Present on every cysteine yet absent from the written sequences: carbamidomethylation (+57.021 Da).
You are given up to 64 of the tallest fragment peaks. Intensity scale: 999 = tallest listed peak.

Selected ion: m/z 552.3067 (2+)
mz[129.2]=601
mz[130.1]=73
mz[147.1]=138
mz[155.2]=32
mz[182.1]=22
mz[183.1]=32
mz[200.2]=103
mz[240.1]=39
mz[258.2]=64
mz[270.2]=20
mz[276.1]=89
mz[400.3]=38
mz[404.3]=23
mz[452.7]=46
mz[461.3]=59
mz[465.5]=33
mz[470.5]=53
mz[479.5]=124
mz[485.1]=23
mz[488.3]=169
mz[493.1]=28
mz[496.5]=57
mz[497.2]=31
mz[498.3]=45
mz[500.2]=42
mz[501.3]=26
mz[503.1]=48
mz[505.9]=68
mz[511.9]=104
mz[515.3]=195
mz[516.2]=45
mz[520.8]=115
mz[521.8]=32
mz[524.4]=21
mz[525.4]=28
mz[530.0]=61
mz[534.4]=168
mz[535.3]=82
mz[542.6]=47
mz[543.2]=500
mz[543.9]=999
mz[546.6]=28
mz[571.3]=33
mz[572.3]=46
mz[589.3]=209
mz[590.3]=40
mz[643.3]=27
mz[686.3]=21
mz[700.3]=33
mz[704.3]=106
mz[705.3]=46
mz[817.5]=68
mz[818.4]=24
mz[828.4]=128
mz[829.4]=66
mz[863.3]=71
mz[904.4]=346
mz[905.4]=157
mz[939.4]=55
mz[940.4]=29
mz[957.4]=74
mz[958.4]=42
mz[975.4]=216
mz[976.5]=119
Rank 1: KASLDQGKEK [almost certain]
PTMs: none | Molecular formula: C46H82N14O17 | Calculated monoisotopic mass: 1102.5982 Da | Error: +0.6 ppm | Order not fixed by the main ion series: none
Annotated peaks:
mz[129.2]=601 [y1-H2O]
mz[130.1]=73 [none]
mz[147.1]=138 [y1]
mz[155.2]=32 [none]
mz[182.1]=22 [b2-H2O]
mz[183.1]=32 [b2-NH3]
mz[200.2]=103 [b2]
mz[240.1]=39 [none]
mz[258.2]=64 [none]
mz[270.2]=20 [b3-NH3]
mz[276.1]=89 [y2]
mz[400.3]=38 [b4]
mz[404.3]=23 [y3]
mz[452.7]=46 [y8^2+]
mz[461.3]=59 [y4]
mz[465.5]=33 [none]
mz[470.5]=53 [none]
mz[479.5]=124 [b9^2+ or y9-H2O^2+]
mz[485.1]=23 [none]
mz[488.3]=169 [y9^2+]
mz[493.1]=28 [none]
mz[496.5]=57 [none]
mz[497.2]=31 [none]
mz[498.3]=45 [none]
mz[500.2]=42 [none]
mz[501.3]=26 [none]
mz[503.1]=48 [none]
mz[505.9]=68 [none]
mz[511.9]=104 [none]
mz[515.3]=195 [b5]
mz[516.2]=45 [b5 isotope]
mz[520.8]=115 [none]
mz[521.8]=32 [none]
mz[524.4]=21 [none]
mz[525.4]=28 [none]
mz[530.0]=61 [none]
mz[534.4]=168 [none]
mz[535.3]=82 [none]
mz[542.6]=47 [none]
mz[543.2]=500 [precursor-H2O^2+]
mz[543.9]=999 [none]
mz[546.6]=28 [none]
mz[571.3]=33 [y5-H2O]
mz[572.3]=46 [y5-NH3]
mz[589.3]=209 [y5]
mz[590.3]=40 [y5 isotope]
mz[643.3]=27 [b6]
mz[686.3]=21 [y6-H2O]
mz[700.3]=33 [b7]
mz[704.3]=106 [y6]
mz[705.3]=46 [y6 isotope]
mz[817.5]=68 [y7]
mz[818.4]=24 [y7 isotope]
mz[828.4]=128 [b8]
mz[829.4]=66 [b8 isotope]
mz[863.3]=71 [none]
mz[904.4]=346 [y8]
mz[905.4]=157 [y8 isotope]
mz[939.4]=55 [b9-H2O]
mz[940.4]=29 [none]
mz[957.4]=74 [none]
mz[958.4]=42 [none]
mz[975.4]=216 [y9]
mz[976.5]=119 [y9 isotope]

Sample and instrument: The peptides come from proteins digested with trypsin. Ion dissociation was performed by HCD. Fragments were measured at unit resolution, so match them within 0.5 m/z.